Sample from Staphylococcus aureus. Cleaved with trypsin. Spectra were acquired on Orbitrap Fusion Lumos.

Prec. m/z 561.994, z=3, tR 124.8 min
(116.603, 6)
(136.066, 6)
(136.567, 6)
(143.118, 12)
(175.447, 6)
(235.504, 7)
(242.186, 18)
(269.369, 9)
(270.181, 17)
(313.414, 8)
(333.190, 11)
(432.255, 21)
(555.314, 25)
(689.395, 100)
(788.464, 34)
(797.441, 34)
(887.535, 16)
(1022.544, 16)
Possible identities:
1. (cam)-LVLDGIEVVGSLVGTR | doubtful, 35%
What each peak is: 143.12: a1, 242.19: a2, 270.18: b2, 333.19: y3, 432.26: y4, 555.31: b5, 689.40: y7, 788.46: y8, 797.44: b7, 887.54: y9